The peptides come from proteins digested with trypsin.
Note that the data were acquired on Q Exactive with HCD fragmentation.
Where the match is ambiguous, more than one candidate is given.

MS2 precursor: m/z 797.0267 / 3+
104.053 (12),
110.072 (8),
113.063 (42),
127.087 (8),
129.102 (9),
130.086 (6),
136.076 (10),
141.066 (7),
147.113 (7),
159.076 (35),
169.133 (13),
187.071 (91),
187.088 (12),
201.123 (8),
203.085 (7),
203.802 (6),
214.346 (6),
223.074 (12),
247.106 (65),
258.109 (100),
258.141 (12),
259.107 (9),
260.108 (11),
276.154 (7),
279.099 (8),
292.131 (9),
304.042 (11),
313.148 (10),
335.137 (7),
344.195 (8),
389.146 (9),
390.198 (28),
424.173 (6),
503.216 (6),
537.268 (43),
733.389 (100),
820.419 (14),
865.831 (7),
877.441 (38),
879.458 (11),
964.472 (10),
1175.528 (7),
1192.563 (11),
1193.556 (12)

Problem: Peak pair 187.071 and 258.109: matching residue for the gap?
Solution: The spacing of 71.038 matches alanine (A), whose residue mass is 71.037.

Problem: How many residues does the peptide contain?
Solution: Length: 23 residues.

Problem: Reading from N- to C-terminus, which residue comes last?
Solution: K (lysine).

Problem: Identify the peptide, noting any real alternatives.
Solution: GEAMQYDLSTTGGNSGSPVFNEK
How sure: high, 99%

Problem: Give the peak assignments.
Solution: [(733.389, "y6"), (258.109, "b3"), (187.071, "b2"), (537.268, "y4"), (877.441, "y8"), (159.076, "a2"), (390.198, "y3"), (820.419, "y7"), (104.053, "imm(M)"), (258.141, "y2-H2O"), (187.088, "y3-NH3 2+"), (260.108, "int(MQ)"), (1192.563, "y12"), (136.076, "imm(Y)"), (964.472, "y9"), (292.131, "int(QY)"), (389.146, "b4"), (129.102, "y1-H2O"), (201.123, "int(LS)"), (279.099, "int(YD)"), (344.195, "int(PVF)"), (203.085, "int(AM)"), (1175.528, "y12-NH3"), (147.113, "y1"), (276.154, "y2"), (130.086, "y1-NH3")]

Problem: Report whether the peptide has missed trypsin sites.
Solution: No.

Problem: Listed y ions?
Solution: y1, y2, y3, y4, y6, y7, y8, y9 and y12.